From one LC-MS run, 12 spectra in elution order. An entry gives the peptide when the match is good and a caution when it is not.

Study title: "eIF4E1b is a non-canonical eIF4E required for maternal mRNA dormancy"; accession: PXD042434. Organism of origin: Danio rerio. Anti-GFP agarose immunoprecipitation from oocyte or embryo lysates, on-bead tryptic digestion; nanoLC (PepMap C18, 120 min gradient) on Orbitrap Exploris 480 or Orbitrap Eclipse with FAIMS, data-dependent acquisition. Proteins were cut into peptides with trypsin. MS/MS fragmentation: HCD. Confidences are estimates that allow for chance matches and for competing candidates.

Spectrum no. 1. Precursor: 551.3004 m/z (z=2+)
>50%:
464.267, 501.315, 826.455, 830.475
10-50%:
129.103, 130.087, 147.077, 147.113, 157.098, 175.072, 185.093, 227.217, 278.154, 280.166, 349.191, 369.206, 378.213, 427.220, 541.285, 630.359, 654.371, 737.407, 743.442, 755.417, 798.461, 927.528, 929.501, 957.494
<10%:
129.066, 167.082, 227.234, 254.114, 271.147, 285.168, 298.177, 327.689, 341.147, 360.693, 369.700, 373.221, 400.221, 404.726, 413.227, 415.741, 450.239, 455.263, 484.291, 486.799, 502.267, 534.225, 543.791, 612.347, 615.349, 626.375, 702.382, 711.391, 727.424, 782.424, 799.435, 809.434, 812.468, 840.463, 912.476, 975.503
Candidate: SSPSLEPTRK - 0.98
Molecular formula: C46H80N14O17
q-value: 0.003
Annotated peaks: 129.103 y1-H2O | 130.087 y1-NH3 | 147.077 a2 | 147.113 y1 | 157.098 int SP-CO | 167.082 int SP-H2O | 175.072 b2 | 185.093 int SP | 254.114 b3-H2O | 280.166 int PSL-H2O | 298.177 int PSL | 341.147 b4-H2O | 415.741 y7++ | 427.220 int PSLE | 455.263 y8-H2O++ | 464.267 y8++ | 484.291 y4-NH3 | 501.315 y4 | 612.347 y5-H2O | 630.359 y5 | 743.442 y6 | 812.468 y7-H2O | 830.475 y7 | 927.528 y8

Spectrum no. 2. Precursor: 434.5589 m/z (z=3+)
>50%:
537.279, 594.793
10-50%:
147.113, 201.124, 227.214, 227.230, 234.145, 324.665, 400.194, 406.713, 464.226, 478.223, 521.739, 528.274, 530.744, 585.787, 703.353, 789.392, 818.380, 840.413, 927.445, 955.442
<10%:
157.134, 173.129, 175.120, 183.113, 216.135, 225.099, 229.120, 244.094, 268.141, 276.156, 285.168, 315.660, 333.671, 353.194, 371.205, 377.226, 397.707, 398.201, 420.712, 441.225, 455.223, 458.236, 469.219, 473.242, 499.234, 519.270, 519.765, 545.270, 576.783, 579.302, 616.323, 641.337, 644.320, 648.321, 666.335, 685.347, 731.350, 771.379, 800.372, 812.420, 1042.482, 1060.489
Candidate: IDQRPFSSHSK - 0.99
Molecular formula: C56H88N18O18
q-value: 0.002
Annotated peaks: 147.113 y1 | 201.124 a2 | 216.135 y2-H2O | 225.099 int SH | 229.120 b2 | 234.145 y2 | 244.094 int DQ | 285.168 int QR | 353.194 y3-H2O | 371.205 y3 | 400.194 int DQR | 458.236 y4 | 528.274 y9-H2O++ | 537.279 y9++ | 545.270 y5 | 585.787 y10-H2O++ | 594.793 y10++ | 771.379 y7-H2O | 789.392 y7

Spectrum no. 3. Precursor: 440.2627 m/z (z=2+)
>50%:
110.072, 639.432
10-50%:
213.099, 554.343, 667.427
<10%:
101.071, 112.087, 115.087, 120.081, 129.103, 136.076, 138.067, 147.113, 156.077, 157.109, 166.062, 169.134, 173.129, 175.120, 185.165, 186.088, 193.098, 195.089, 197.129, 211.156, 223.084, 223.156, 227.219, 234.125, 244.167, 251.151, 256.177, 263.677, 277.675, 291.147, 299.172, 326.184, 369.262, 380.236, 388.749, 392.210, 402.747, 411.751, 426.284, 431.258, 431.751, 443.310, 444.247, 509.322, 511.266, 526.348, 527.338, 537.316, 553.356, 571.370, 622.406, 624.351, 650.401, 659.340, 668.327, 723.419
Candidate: no peptide assigned

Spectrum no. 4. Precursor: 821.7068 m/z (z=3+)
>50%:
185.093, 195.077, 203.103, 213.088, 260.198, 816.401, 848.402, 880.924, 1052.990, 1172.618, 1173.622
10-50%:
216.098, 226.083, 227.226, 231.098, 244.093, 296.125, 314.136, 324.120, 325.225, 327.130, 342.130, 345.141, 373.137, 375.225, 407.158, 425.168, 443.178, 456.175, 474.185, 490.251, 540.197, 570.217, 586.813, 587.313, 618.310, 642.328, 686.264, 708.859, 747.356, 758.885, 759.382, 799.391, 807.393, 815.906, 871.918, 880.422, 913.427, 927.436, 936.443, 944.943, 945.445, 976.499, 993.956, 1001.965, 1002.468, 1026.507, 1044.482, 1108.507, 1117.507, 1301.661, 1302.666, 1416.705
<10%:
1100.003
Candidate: not identified

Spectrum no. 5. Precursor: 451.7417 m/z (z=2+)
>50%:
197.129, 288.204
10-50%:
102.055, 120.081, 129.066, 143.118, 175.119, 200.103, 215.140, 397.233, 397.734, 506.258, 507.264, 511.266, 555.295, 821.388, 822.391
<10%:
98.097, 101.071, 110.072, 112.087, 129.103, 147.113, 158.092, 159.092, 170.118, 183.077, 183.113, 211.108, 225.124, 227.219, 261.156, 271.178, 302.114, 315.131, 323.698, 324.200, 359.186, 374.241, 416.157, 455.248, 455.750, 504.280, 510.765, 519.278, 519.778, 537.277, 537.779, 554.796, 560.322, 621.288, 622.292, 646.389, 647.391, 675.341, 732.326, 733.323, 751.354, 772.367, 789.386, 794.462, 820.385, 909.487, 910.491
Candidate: INDWLNK - 0.90
Molecular formula: C41H63N11O12
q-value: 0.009
Annotated peaks: 129.103 y1-H2O | 147.113 y1 | 159.092 immonium W | 211.108 b2-NH3 | 261.156 y2 | 374.241 y3 | 560.322 y4 | 675.341 y5 | 772.367 y6-NH3 | 789.386 y6

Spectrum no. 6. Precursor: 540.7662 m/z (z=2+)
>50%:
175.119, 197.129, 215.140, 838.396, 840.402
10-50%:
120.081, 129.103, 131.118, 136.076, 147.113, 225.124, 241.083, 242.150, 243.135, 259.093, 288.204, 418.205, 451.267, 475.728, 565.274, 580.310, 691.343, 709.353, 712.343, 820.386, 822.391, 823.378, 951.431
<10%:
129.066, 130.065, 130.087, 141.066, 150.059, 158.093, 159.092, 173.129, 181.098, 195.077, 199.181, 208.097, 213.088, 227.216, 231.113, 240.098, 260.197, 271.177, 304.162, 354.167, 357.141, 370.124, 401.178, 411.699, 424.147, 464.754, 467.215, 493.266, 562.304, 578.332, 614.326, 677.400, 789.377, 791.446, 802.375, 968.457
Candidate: ELEEEYLR - 0.98
Molecular formula: C47H73N11O18
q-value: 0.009
Annotated peaks: 136.076 immonium Y | 158.093 y1-NH3 | 175.119 y1 | 215.140 a2 | 225.124 b2-H2O | 243.135 b2 | 271.177 y2-NH3 | 288.204 y2 | 354.167 b3-H2O | 451.267 y3 | 562.304 y4-H2O | 580.310 y4 | 691.343 y5-H2O | 709.353 y5 | 820.386 y6-H2O | 838.396 y6
Likely co-fragmented peptide: LQQFFNER (2+), giving 242.150 b2 | 304.162 y2 | 418.205 y3 | 565.274 y4 | 712.343 y5 | 840.402 y6 | 968.457 y7

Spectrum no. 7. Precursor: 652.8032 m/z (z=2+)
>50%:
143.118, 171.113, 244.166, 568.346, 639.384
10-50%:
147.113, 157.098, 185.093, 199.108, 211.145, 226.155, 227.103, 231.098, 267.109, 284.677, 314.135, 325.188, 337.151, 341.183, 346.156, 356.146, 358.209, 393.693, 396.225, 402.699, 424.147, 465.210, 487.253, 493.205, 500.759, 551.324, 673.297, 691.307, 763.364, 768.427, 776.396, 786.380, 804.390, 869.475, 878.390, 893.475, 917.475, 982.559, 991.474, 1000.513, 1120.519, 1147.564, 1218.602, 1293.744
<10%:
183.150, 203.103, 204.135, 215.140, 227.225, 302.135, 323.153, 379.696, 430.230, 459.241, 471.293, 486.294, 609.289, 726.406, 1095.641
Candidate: SPELDFEGPEGK - 0.90
Molecular formula: C57H85N13O22
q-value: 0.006
Annotated peaks: 147.113 y1 | 157.098 a2 | 185.093 b2 | 204.135 y2 | 314.135 b3 | 430.230 y4 | 487.253 y5 | 609.289 y11++ | 763.364 y7 | 878.390 y8 | 991.474 y9 | 1120.519 y10
Likely co-fragmented peptide: VAPEEHPTLLTEAPLNPK (3+), giving 171.113 b2 | 244.166 y2 | 358.209 y3 | 471.293 y4 | 568.346 y5 | 639.384 y6 | 768.427 y7 | 869.475 y8 | 982.559 y9 | 1095.641 y10 | 1293.744 y12

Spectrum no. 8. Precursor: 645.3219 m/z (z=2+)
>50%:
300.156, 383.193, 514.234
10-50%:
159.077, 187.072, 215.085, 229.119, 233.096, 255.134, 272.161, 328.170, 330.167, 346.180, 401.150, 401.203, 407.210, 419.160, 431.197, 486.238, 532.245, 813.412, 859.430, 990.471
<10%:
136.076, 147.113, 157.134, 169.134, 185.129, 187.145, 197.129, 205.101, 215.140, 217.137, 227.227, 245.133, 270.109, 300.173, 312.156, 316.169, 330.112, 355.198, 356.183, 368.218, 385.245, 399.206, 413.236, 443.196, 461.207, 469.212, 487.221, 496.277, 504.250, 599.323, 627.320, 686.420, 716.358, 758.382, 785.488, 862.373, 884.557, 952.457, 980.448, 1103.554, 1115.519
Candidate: LDFTPPVEESR - 0.40; else another sequence or form - 0.60
Annotated peaks: 229.119 b2 | 407.210 y7++ | 716.358 y6 | 813.412 y7 | 1115.519 b10

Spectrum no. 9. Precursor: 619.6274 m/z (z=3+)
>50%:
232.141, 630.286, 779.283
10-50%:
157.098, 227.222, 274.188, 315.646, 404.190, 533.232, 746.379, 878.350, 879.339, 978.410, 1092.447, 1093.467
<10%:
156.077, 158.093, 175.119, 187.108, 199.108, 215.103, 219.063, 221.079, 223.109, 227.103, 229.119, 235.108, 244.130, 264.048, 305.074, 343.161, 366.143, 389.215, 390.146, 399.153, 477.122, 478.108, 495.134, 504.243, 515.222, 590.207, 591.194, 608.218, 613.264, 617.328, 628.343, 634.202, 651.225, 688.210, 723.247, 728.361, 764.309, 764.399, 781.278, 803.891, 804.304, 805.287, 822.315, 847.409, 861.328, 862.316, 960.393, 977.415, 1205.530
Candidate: YSDIRDVEDFLDDVR - 0.90
Molecular formula: C80H121N21O30
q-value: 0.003
Annotated peaks: 158.093 y1-NH3 | 175.119 y1 | 223.109 a2 | 274.188 y2 | 389.215 y3 | 504.243 y4 | 617.328 y5 | 746.379 y12++ | 764.399 y6 | 803.891 y13++ | 847.409 y14++ | 1205.530 y10-NH3

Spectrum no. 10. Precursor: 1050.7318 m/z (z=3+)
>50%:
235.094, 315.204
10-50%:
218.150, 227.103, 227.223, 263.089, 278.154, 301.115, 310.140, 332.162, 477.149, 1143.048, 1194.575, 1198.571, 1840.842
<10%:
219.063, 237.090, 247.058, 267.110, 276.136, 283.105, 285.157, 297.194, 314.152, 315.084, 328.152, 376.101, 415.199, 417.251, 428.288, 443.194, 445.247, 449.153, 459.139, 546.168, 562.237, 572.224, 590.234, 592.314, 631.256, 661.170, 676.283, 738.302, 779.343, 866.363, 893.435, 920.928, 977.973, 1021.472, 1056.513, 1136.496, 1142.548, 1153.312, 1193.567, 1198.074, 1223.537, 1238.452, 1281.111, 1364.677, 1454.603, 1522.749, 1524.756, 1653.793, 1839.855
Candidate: C[+45.9877]IEGNLVC[+45.9877]DGHSDC[+45.9877]LDDSDELDC[+45.9877]SIPAK - 0.90
Annotated peaks: 218.150 y2 | 235.094 a2 | 263.089 b2 | 283.105 int EGN-H2O | 285.157 int GNL | 297.194 y3-H2O | 301.115 int EGN | 315.204 y3 | 428.288 y4 | 449.153 b4 | 546.168 b5-NH3 | 676.283 b6 | 779.343 y7 | 1021.472 y9 | 1136.496 y10 | 1223.537 y11

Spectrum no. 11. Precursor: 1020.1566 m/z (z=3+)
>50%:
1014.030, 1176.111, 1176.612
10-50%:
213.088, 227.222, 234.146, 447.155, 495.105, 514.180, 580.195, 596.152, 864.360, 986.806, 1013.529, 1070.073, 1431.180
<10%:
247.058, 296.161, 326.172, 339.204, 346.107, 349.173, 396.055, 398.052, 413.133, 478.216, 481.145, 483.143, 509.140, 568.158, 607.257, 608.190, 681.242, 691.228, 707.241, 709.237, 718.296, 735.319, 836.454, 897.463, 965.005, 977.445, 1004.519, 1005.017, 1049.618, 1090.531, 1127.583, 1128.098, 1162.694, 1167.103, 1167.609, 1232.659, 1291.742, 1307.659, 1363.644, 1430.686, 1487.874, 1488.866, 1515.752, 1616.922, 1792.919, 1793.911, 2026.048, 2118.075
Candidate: not identified

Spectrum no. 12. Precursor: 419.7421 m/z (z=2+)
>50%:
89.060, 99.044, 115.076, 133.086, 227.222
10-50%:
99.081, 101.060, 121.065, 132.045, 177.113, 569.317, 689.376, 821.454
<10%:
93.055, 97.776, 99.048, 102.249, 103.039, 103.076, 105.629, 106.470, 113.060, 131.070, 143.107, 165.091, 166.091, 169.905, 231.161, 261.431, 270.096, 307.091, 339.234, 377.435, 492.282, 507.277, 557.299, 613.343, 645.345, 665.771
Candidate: none found